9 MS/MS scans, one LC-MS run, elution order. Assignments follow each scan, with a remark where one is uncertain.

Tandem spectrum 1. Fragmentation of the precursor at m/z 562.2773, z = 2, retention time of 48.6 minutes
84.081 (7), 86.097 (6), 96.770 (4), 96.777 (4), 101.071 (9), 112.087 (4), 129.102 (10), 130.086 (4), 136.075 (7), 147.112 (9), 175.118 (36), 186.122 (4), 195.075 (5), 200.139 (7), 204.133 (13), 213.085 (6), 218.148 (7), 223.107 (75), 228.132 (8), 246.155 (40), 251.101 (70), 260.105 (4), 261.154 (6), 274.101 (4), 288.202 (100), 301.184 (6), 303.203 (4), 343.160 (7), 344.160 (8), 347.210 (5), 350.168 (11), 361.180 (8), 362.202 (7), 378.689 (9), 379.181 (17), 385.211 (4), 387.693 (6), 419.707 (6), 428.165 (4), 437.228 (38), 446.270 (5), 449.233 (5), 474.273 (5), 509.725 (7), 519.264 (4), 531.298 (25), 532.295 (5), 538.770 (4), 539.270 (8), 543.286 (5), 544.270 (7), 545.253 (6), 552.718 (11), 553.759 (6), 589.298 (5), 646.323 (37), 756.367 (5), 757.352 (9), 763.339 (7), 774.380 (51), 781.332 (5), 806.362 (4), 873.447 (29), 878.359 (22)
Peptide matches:
1) SYVQDGNK(cam)R (prob. 75%)
Peak annotations:
84.081 7 unassigned
86.097 6 unassigned
96.770 4 unassigned
96.777 4 unassigned
101.071 9 imm(Q)
112.087 4 imm(R-17)
129.102 10 unassigned
130.086 4 unassigned
136.075 7 imm(Y)
147.112 9 unassigned
175.118 36 y(1)
186.122 4 unassigned
195.075 5 unassigned
200.139 7 int. VQ-28
204.133 13 unassigned
213.085 6 unassigned
218.148 7 unassigned
223.107 75 a(2)
228.132 8 int. VQ
246.155 40 unassigned
251.101 70 b(2)
260.105 4 unassigned
261.154 6 unassigned
274.101 4 unassigned
288.202 100 unassigned
301.184 6 unassigned
303.203 4 unassigned
343.160 7 int. VQD
344.160 8 unassigned
347.210 5 unassigned
350.168 11 b(3)
361.180 8 unassigned
362.202 7 unassigned
378.689 9 y(6)-18^2
379.181 17 y(6)-17^2
385.211 4 unassigned
387.693 6 y(6)^2
419.707 6 unassigned
428.165 4 unassigned
437.228 38 y(7)^2
446.270 5 unassigned
449.233 5 unassigned
474.273 5 y(3)
509.725 7 unassigned
519.264 4 unassigned
531.298 25 y(4)
532.295 5 unassigned
538.770 4 unassigned
539.270 8 unassigned
543.286 5 unassigned
544.270 7 unassigned
545.253 6 unassigned
552.718 11 unassigned
553.759 6 precursor-17^2
589.298 5 unassigned
646.323 37 y(5)
756.367 5 y(6)-18
757.352 9 y(6)-17
763.339 7 unassigned
774.380 51 y(6)
781.332 5 unassigned
806.362 4 unassigned
873.447 29 y(7)
878.359 22 unassigned

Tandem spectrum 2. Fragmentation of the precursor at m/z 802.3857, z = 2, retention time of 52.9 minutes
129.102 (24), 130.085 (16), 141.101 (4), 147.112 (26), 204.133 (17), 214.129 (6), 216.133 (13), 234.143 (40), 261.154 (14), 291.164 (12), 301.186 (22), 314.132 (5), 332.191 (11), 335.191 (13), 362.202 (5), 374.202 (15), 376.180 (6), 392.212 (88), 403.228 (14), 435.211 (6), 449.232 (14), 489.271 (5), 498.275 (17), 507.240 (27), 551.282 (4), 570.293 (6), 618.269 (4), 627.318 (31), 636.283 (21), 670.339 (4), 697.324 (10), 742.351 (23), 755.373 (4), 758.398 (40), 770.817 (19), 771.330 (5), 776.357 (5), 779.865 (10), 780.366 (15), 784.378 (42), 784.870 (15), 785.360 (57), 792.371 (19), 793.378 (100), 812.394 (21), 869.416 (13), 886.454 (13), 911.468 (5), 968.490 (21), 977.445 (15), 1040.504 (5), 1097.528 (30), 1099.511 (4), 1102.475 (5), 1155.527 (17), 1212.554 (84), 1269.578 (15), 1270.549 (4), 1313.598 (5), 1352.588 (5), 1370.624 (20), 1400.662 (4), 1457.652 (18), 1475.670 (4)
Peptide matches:
1) (cam)-RGQVEGQGVEDGTSK (prob. 40%)
Peak annotations:
129.102 24 y(1)-18
130.085 16 y(1)-17
141.101 4 unassigned
147.112 26 y(1)
204.133 17 unassigned
214.129 6 b(1)
216.133 13 y(2)-18
234.143 40 y(2)
261.154 14 unassigned
291.164 12 unassigned
301.186 22 unassigned
314.132 5 unassigned
332.191 11 unassigned
335.191 13 y(3)
362.202 5 unassigned
374.202 15 y(4)-18
376.180 6 unassigned
392.212 88 y(4)
403.228 14 unassigned
435.211 6 b(8)^2
449.232 14 unassigned
489.271 5 unassigned
498.275 17 b(4)
507.240 27 y(5)
551.282 4 unassigned
570.293 6 unassigned
618.269 4 y(6)-18
627.318 31 b(5)
636.283 21 y(6)
670.339 4 unassigned
697.324 10 unassigned
742.351 23 unassigned
755.373 4 unassigned
758.398 40 unassigned
770.817 19 unassigned
771.330 5 unassigned
776.357 5 unassigned
779.865 10 unassigned
780.366 15 unassigned
784.378 42 unassigned
784.870 15 unassigned
785.360 57 unassigned
792.371 19 y(8)
793.378 100 precursor-18^2
812.394 21 b(7)
869.416 13 b(8)
886.454 13 unassigned
911.468 5 unassigned
968.490 21 b(9)
977.445 15 y(10)
1040.504 5 unassigned
1097.528 30 b(10)
1099.511 4 unassigned
1102.475 5 unassigned
1155.527 17 unassigned
1212.554 84 b(11)
1269.578 15 b(12)
1270.549 4 unassigned
1313.598 5 unassigned
1352.588 5 unassigned
1370.624 20 b(13)
1400.662 4 unassigned
1457.652 18 b(14)
1475.670 4 unassigned

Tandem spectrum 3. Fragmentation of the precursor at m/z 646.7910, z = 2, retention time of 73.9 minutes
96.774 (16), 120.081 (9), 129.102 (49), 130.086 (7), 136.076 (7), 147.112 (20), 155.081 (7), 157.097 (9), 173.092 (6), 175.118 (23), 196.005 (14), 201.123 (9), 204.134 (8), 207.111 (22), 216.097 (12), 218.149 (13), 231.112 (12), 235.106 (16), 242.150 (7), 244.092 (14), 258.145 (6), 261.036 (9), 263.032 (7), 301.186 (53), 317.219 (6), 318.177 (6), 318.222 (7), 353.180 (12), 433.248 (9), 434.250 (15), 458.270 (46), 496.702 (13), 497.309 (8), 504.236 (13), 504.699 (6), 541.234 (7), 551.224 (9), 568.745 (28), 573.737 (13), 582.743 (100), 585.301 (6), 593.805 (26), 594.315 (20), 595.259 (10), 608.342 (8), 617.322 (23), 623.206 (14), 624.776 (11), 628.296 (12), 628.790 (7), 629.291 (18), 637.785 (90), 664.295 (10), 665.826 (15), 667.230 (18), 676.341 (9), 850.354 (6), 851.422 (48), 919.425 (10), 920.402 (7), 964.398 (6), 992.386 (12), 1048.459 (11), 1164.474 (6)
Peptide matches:
1) GVTGQADEPVPGK and a calcium ion in place of two protons (+37.947 Da), position not fixed by the fragments (prob. 90%)
Peak annotations:
96.774 16 unassigned
120.081 9 unassigned
129.102 49 a(2)
130.086 7 y(1)-17
136.076 7 unassigned
147.112 20 y(1)
155.081 7 unassigned
157.097 9 b(2)
173.092 6 unassigned
175.118 23 unassigned
196.005 14 unassigned
201.123 9 unassigned
204.134 8 y(2)
207.111 22 unassigned
216.097 12 unassigned
218.149 13 unassigned
231.112 12 unassigned
235.106 16 unassigned
242.150 7 unassigned
244.092 14 unassigned
258.145 6 b(3)
261.036 9 unassigned
263.032 7 unassigned
301.186 53 y(3)
317.219 6 unassigned
318.177 6 unassigned
318.222 7 unassigned
353.180 12 unassigned
433.248 9 unassigned
434.250 15 unassigned
458.270 46 unassigned
496.702 13 unassigned
497.309 8 y(5)
504.236 13 unassigned
504.699 6 unassigned
541.234 7 unassigned
551.224 9 unassigned
568.745 28 y(11)^2
573.737 13 unassigned
582.743 100 unassigned
585.301 6 unassigned
593.805 26 unassigned
594.315 20 unassigned
595.259 10 unassigned
608.342 8 unassigned
617.322 23 unassigned
623.206 14 unassigned
624.776 11 unassigned
628.296 12 unassigned
628.790 7 unassigned
629.291 18 b(7)
637.785 90 precursor-18^2
664.295 10 y(6)
665.826 15 unassigned
667.230 18 unassigned
676.341 9 unassigned
850.354 6 y(8)
851.422 48 unassigned
919.425 10 unassigned
920.402 7 unassigned
964.398 6 a(10)
992.386 12 b(10)
1048.459 11 unassigned
1164.474 6 unassigned

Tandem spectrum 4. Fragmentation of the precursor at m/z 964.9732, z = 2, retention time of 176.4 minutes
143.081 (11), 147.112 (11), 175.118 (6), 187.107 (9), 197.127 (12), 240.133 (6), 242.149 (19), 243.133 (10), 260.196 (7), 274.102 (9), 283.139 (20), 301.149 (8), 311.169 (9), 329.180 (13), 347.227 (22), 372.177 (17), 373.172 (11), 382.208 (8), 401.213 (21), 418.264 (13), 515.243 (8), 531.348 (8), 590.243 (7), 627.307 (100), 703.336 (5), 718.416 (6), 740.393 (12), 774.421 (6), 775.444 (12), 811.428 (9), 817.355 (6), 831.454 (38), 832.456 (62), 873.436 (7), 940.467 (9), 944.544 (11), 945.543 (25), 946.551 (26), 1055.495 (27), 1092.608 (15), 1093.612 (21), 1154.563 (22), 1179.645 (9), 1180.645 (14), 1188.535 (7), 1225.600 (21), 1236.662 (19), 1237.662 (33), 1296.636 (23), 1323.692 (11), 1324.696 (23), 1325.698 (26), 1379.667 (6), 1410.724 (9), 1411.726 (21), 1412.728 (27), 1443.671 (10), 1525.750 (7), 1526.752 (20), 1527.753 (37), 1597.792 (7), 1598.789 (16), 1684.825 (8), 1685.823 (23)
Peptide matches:
1) IEELM(ox)AAVDEAIPEPER via the M+1 peak (prob. 99%)
Mods: oxidation on M5; Elemental formula: C82H134N20O31S
Peak annotations:
143.081 11 unassigned
147.112 11 unassigned
175.118 6 y(1)
187.107 9 unassigned
197.127 12 unassigned
240.133 6 unassigned
242.149 19 int. AAV
243.133 10 b(2)
260.196 7 unassigned
274.102 9 unassigned
283.139 20 unassigned
301.149 8 unassigned
311.169 9 unassigned
329.180 13 unassigned
347.227 22 unassigned
372.177 17 b(3)
373.172 11 unassigned
382.208 8 unassigned
401.213 21 y(3)
418.264 13 unassigned
515.243 8 unassigned
531.348 8 unassigned
590.243 7 unassigned
627.307 100 y(5)
703.336 5 b(6)
718.416 6 unassigned
740.393 12 y(6)
774.421 6 unassigned
775.444 12 unassigned
811.428 9 y(7)
817.355 6 unassigned
831.454 38 unassigned
832.456 62 unassigned
873.436 7 b(8)
940.467 9 y(8)
944.544 11 unassigned
945.543 25 unassigned
946.551 26 unassigned
1055.495 27 y(9)
1092.608 15 unassigned
1093.612 21 unassigned
1154.563 22 y(10)
1179.645 9 unassigned
1180.645 14 unassigned
1188.535 7 b(11)
1225.600 21 y(11)
1236.662 19 unassigned
1237.662 33 unassigned
1296.636 23 y(12)
1323.692 11 unassigned
1324.696 23 unassigned
1325.698 26 unassigned
1379.667 6 y(13)-64
1410.724 9 unassigned
1411.726 21 unassigned
1412.728 27 unassigned
1443.671 10 y(13)
1525.750 7 unassigned
1526.752 20 unassigned
1527.753 37 unassigned
1597.792 7 unassigned
1598.789 16 unassigned
1684.825 8 unassigned
1685.823 23 unassigned

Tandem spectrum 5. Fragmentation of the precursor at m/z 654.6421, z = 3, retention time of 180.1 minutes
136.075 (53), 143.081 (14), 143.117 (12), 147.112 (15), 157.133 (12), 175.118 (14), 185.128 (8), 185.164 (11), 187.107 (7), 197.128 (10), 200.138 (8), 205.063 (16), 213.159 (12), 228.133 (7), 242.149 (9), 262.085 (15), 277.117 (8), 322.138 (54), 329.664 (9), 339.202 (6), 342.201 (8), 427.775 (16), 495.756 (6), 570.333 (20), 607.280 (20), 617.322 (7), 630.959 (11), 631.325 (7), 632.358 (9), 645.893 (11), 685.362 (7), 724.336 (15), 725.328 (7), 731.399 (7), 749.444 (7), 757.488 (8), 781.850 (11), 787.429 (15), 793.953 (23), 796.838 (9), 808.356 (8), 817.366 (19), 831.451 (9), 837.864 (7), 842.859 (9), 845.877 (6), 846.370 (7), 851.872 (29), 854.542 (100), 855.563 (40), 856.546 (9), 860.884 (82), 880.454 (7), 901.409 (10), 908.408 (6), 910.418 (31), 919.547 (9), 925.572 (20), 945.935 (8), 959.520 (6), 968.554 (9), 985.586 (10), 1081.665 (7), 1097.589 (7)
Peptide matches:
1) AAVSADSSGSFIGGGELASLK with a calcium ion in place of two protons (+37.947 Da) (unlocalised) (prob. 40%)
Peak annotations:
136.075 53 unassigned
143.081 14 b(2)
143.117 12 unassigned
147.112 15 y(1)
157.133 12 unassigned
175.118 14 unassigned
185.128 8 unassigned
185.164 11 unassigned
187.107 7 unassigned
197.128 10 unassigned
200.138 8 unassigned
205.063 16 unassigned
213.159 12 unassigned
228.133 7 int. IGG
242.149 9 b(3)
262.085 15 unassigned
277.117 8 unassigned
322.138 54 unassigned
329.664 9 unassigned
339.202 6 unassigned
342.201 8 unassigned
427.775 16 unassigned
495.756 6 unassigned
570.333 20 unassigned
607.280 20 y(19)^3
617.322 7 unassigned
630.959 11 y(20)^3
631.325 7 unassigned
632.358 9 unassigned
645.893 11 unassigned
685.362 7 unassigned
724.336 15 y(15)^2
725.328 7 unassigned
731.399 7 unassigned
749.444 7 unassigned
757.488 8 unassigned
781.850 11 y(16)^2
787.429 15 unassigned
793.953 23 unassigned
796.838 9 unassigned
808.356 8 y(17)-18^2
817.366 19 y(17)^2
831.451 9 unassigned
837.864 7 unassigned
842.859 9 unassigned
845.877 6 unassigned
846.370 7 unassigned
851.872 29 y(18)-18^2
854.542 100 unassigned
855.563 40 unassigned
856.546 9 unassigned
860.884 82 y(18)^2
880.454 7 unassigned
901.409 10 y(19)-18^2
908.408 6 unassigned
910.418 31 y(19)^2
919.547 9 unassigned
925.572 20 unassigned
945.935 8 y(20)^2
959.520 6 unassigned
968.554 9 unassigned
985.586 10 unassigned
1081.665 7 unassigned
1097.589 7 unassigned

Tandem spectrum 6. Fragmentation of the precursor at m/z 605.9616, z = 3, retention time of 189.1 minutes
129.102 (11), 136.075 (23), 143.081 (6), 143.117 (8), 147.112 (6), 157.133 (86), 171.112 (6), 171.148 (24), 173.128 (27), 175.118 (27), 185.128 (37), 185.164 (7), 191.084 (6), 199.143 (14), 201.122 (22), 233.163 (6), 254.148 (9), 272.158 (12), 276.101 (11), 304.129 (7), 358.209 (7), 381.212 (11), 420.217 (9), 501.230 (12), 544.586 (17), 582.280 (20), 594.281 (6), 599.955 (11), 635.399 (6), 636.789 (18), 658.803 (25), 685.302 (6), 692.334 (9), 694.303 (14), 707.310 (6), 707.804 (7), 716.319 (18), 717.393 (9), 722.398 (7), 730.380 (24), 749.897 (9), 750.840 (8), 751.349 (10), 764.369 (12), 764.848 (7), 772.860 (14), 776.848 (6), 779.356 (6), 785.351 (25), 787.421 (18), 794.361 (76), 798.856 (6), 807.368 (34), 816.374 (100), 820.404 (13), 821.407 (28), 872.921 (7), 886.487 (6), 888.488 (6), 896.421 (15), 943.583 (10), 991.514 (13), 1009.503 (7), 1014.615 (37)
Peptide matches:
1) ALSIDAGTYVAGFSHLR + a calcium ion in place of two protons (+37.947 Da) (site open) (prob. 90%)
Peak annotations:
129.102 11 unassigned
136.075 23 imm(Y)
143.081 6 unassigned
143.117 8 unassigned
147.112 6 unassigned
157.133 86 a(2)
171.112 6 unassigned
171.148 24 unassigned
173.128 27 unassigned
175.118 27 y(1)
185.128 37 b(2)
185.164 7 unassigned
191.084 6 unassigned
199.143 14 unassigned
201.122 22 unassigned
233.163 6 unassigned
254.148 9 b(3)-18
272.158 12 b(3)
276.101 11 unassigned
304.129 7 unassigned
358.209 7 unassigned
381.212 11 unassigned
420.217 9 unassigned
501.230 12 unassigned
544.586 17 y(15)^3
582.280 20 y(16)^3
594.281 6 unassigned
599.955 11 precursor-18^3
635.399 6 unassigned
636.789 18 unassigned
658.803 25 unassigned
685.302 6 unassigned
692.334 9 unassigned
694.303 14 unassigned
707.310 6 y(13)-18^2
707.804 7 y(13)-17^2
716.319 18 y(13)^2
717.393 9 unassigned
722.398 7 unassigned
730.380 24 unassigned
749.897 9 unassigned
750.840 8 unassigned
751.349 10 unassigned
764.369 12 unassigned
764.848 7 b(15)^2
772.860 14 y(14)^2
776.848 6 unassigned
779.356 6 unassigned
785.351 25 unassigned
787.421 18 y(7)
794.361 76 unassigned
798.856 6 unassigned
807.368 34 y(15)-18^2
816.374 100 y(15)^2
820.404 13 unassigned
821.407 28 unassigned
872.921 7 y(16)^2
886.487 6 y(8)
888.488 6 unassigned
896.421 15 unassigned
943.583 10 unassigned
991.514 13 unassigned
1009.503 7 unassigned
1014.615 37 unassigned

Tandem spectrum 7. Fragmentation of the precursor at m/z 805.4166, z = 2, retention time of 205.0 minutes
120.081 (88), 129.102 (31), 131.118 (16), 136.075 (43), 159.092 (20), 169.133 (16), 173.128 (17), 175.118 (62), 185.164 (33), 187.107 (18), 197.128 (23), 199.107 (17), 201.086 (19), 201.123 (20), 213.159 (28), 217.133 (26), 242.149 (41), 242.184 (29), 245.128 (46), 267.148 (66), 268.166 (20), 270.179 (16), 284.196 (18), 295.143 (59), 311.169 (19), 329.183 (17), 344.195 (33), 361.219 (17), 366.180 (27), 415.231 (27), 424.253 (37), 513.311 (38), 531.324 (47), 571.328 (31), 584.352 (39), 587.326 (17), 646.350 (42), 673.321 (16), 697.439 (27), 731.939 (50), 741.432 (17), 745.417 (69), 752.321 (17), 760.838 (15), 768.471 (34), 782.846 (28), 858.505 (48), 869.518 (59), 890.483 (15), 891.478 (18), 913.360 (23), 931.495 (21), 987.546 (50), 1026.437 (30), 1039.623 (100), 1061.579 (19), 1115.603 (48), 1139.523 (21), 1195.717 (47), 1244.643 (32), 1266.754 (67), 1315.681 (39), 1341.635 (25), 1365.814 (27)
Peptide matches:
1) VLAWILYC(cam)NDVDK via the M+1 peak (prob. 60%)
Peak annotations:
120.081 88 unassigned
129.102 31 y(1)-18
131.118 16 unassigned
136.075 43 imm(Y)
159.092 20 imm(W)
169.133 16 unassigned
173.128 17 unassigned
175.118 62 unassigned
185.164 33 a(2)
187.107 18 unassigned
197.128 23 unassigned
199.107 17 unassigned
201.086 19 unassigned
201.123 20 unassigned
213.159 28 b(2)
217.133 26 unassigned
242.149 41 unassigned
242.184 29 unassigned
245.128 46 unassigned
267.148 66 unassigned
268.166 20 unassigned
270.179 16 unassigned
284.196 18 b(3)
295.143 59 unassigned
311.169 19 unassigned
329.183 17 unassigned
344.195 33 unassigned
361.219 17 unassigned
366.180 27 unassigned
415.231 27 unassigned
424.253 37 unassigned
513.311 38 unassigned
531.324 47 unassigned
571.328 31 unassigned
584.352 39 unassigned
587.326 17 unassigned
646.350 42 unassigned
673.321 16 unassigned
697.439 27 unassigned
731.939 50 unassigned
741.432 17 unassigned
745.417 69 unassigned
752.321 17 unassigned
760.838 15 unassigned
768.471 34 unassigned
782.846 28 unassigned
858.505 48 unassigned
869.518 59 unassigned
890.483 15 unassigned
891.478 18 unassigned
913.360 23 y(7)
931.495 21 unassigned
987.546 50 unassigned
1026.437 30 y(8)
1039.623 100 unassigned
1061.579 19 unassigned
1115.603 48 unassigned
1139.523 21 y(9)
1195.717 47 unassigned
1244.643 32 unassigned
1266.754 67 unassigned
1315.681 39 unassigned
1341.635 25 unassigned
1365.814 27 unassigned

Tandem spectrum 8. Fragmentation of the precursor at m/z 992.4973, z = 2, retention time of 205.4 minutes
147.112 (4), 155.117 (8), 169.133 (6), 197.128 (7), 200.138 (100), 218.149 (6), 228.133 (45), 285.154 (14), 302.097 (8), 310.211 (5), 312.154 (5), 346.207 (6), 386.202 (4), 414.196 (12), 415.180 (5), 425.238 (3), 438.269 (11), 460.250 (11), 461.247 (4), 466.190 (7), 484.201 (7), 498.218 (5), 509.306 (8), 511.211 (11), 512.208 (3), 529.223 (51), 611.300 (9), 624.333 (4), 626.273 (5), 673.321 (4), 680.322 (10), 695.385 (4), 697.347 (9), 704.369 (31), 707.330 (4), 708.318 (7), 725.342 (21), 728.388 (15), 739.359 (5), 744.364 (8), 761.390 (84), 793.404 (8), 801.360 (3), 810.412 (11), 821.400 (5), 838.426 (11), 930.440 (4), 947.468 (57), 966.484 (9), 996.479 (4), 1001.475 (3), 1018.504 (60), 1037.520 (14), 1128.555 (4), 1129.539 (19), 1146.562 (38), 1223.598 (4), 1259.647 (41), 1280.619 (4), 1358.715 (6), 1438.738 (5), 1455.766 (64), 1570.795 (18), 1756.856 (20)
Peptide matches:
1) (cam)-GIGEDPVLQAWGPFNQAK (prob. 45%)
Peak annotations:
147.112 4 y(1)
155.117 8 unassigned
169.133 6 int. PV-28
197.128 7 int. PV
200.138 100 a(2)
218.149 6 y(2)
228.133 45 b(2)
285.154 14 b(3)
302.097 8 int. GED
310.211 5 int. PVL
312.154 5 int. DPV
346.207 6 y(3)
386.202 4 a(4)
414.196 12 b(4)
415.180 5 int. IGED
425.238 3 int. DPVL
438.269 11 int. PVLQ
460.250 11 y(4)
461.247 4 unassigned
466.190 7 unassigned
484.201 7 unassigned
498.218 5 unassigned
509.306 8 int. PVLQA
511.211 11 b(5)-18
512.208 3 unassigned
529.223 51 b(5)
611.300 9 unassigned
624.333 4 unassigned
626.273 5 b(6)
673.321 4 unassigned
680.322 10 unassigned
695.385 4 int. PVLQAW
697.347 9 a(7)
704.369 31 y(6)
707.330 4 b(7)-18
708.318 7 unassigned
725.342 21 b(7)
728.388 15 y(13)^2
739.359 5 unassigned
744.364 8 y(7)-17
761.390 84 y(7)
793.404 8 unassigned
801.360 3 unassigned
810.412 11 unassigned
821.400 5 unassigned
838.426 11 b(8)
930.440 4 y(8)-17
947.468 57 y(8)
966.484 9 b(9)
996.479 4 unassigned
1001.475 3 y(9)-17
1018.504 60 y(9)
1037.520 14 b(10)
1128.555 4 unassigned
1129.539 19 y(10)-17
1146.562 38 y(10)
1223.598 4 b(11)
1259.647 41 y(11)
1280.619 4 b(12)
1358.715 6 y(12)
1438.738 5 y(13)-17
1455.766 64 y(13)
1570.795 18 y(14)
1756.856 20 y(16)

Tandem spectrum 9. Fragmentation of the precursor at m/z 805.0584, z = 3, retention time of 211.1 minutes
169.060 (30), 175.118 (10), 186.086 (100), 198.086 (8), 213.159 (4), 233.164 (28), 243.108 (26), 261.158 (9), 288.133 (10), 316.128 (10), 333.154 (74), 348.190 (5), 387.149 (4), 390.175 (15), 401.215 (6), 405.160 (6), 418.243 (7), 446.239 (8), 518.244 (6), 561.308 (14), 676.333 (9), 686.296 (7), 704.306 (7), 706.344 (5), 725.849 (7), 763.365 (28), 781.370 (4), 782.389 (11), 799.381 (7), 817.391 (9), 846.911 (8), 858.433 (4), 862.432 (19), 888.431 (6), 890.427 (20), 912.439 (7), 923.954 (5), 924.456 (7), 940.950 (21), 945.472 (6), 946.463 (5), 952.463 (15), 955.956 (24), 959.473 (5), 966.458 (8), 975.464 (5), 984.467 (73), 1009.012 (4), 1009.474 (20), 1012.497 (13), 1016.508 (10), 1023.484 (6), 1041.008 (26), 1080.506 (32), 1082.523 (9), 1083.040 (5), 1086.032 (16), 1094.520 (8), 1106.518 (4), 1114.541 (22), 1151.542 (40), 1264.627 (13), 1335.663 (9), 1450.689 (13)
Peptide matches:
1) GQFISTSEIDALAAM(ox)VSDSNK(cam)R (prob. 70%)
Peak annotations:
169.060 30 b(2)-17
175.118 10 y(1)
186.086 100 b(2)
198.086 8 unassigned
213.159 4 unassigned
233.164 28 int. FI-28
243.108 26 unassigned
261.158 9 int. FI
288.133 10 unassigned
316.128 10 b(3)-17
333.154 74 b(3)
348.190 5 int. FIS
387.149 4 unassigned
390.175 15 unassigned
401.215 6 unassigned
405.160 6 int. STSE
418.243 7 a(4)
446.239 8 b(4)
518.244 6 unassigned
561.308 14 y(4)
676.333 9 y(5)
686.296 7 unassigned
704.306 7 unassigned
706.344 5 unassigned
725.849 7 y(13)^2
763.365 28 y(6)
781.370 4 unassigned
782.389 11 y(14)^2
799.381 7 precursor-17^3
817.391 9 unassigned
846.911 8 y(15)^2
858.433 4 y(16)-64^2
862.432 19 y(7)
888.431 6 unassigned
890.427 20 y(16)^2
912.439 7 unassigned
923.954 5 unassigned
924.456 7 unassigned
940.950 21 y(17)^2
945.472 6 b(9)-18
946.463 5 unassigned
952.463 15 y(18)-64^2
955.956 24 unassigned
959.473 5 unassigned
966.458 8 unassigned
975.464 5 y(18)-18^2
984.467 73 y(18)^2
1009.012 4 y(19)-64^2
1009.474 20 y(8)
1012.497 13 unassigned
1016.508 10 y(9)-64
1023.484 6 unassigned
1041.008 26 y(19)^2
1080.506 32 y(9)
1082.523 9 unassigned
1083.040 5 unassigned
1086.032 16 unassigned
1094.520 8 unassigned
1106.518 4 unassigned
1114.541 22 y(20)^2
1151.542 40 y(10)
1264.627 13 y(11)
1335.663 9 y(12)
1450.689 13 y(13)

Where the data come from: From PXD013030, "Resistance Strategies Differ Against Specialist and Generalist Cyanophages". Digestion of the proteins employed trypsin. Setup: Q Exactive, HCD.